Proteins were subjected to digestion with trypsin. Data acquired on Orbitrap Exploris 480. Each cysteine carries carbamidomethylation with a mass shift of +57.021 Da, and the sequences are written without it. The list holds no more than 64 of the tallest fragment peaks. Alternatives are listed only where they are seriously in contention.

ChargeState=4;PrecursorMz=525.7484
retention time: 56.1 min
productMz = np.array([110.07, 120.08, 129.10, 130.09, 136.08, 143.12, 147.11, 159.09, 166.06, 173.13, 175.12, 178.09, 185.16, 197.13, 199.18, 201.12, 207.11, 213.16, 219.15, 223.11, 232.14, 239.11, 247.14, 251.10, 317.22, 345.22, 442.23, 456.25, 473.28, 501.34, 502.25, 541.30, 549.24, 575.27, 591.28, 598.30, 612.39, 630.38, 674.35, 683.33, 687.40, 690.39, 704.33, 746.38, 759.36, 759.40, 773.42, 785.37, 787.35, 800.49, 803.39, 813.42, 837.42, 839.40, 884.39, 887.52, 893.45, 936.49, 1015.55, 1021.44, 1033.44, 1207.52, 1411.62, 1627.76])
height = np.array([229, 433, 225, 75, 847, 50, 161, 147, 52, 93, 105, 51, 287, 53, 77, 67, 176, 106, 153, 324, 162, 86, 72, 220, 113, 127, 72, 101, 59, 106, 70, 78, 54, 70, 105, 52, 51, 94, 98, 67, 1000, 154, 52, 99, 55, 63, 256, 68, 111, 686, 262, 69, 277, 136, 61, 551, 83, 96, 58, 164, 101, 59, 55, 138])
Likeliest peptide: SFTHPNAEHWFGTDQLGR [0.99]
Modifications: none
Formula: C94H130N28O28
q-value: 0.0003
Measured neutral mass: 2098.964 Da
Matched peaks: 175.12 (y1), 232.14 (y2), 345.22 (y3), 473.28 (y4), 746.38 (y7), 893.45 (y8), 1627.76 (y14), 884.39 (b8), 1021.44 (b9), 1207.52 (b10), 1411.62 (b12), 456.25 (y4-NH3), 207.11 (a2), 549.24 (int PNAEH), 110.07 (imm H), 120.08 (imm F), 159.09 (imm W)